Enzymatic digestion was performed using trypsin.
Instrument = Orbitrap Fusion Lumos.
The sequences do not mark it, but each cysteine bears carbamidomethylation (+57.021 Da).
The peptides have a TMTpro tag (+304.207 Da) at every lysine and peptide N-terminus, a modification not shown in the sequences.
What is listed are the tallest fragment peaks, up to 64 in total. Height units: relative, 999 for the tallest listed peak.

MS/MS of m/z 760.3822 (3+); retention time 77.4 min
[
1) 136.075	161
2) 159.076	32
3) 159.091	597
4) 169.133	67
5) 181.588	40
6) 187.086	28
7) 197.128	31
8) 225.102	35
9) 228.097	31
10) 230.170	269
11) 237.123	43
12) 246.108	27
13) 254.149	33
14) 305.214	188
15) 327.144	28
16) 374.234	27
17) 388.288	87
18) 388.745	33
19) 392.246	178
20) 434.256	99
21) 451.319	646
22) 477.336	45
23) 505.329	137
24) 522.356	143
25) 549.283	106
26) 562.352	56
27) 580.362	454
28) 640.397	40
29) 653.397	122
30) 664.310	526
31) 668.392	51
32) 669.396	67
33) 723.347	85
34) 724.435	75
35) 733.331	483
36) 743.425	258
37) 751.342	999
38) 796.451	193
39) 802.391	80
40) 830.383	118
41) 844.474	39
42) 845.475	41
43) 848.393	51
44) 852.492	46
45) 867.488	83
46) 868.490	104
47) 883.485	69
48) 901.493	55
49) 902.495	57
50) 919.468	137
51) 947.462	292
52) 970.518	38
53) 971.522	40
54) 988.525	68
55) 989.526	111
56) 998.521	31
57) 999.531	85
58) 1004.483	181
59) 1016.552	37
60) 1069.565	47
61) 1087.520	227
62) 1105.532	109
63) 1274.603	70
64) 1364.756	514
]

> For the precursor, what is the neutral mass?
The calculation (m/z − 1.00728) × 3 returns 2278.125 Da.

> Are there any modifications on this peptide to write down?
No reportable modification.

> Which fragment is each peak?
y(1) 451.319; y(2) 580.362; y(3) 743.425; y(4) 844.474; y(5) 901.493; y(6) 988.525; b(1) 434.256; b(2) 549.283; b(3) 664.310; b(4) 751.342; b(5) 848.393; b(6) 947.462; b(7) 1004.483; b(8) 1105.532; y(2)-18 562.352; y(5)-18 883.485; y(6)-18 970.518; b(4)-18 733.331; b(5)-18 830.383; b(8)-18 1087.520; a(4) 723.347; a(6) 919.468; internal-GT 159.076; internal-PV-28 169.133; internal-PV 197.128; internal-SGT-18 228.097; internal-SGT 246.108; internal-PVG 254.149; immonium Y 136.075; immonium W 159.091; cleaved tag 305.214; y(4) isotope 845.475; y(5) isotope 902.495; y(6)-18 isotope 971.522

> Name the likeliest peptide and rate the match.
EDDSPVGTWSGTYEK
Conf.: very strong, 99%
Not ruled out: none

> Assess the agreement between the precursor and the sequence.
Calculated m/z 760.3823 implies an error of -0.1 ppm.

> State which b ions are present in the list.
b1, b2, b3, b4, b5, b6, b7 and b8.

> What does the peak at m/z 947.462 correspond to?
The signal at m/z 947.462 is annotated b(6): the first 6 residues (EDDSPV), charge 1+.

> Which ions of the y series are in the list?
y1, y2, y3, y4, y5 and y6.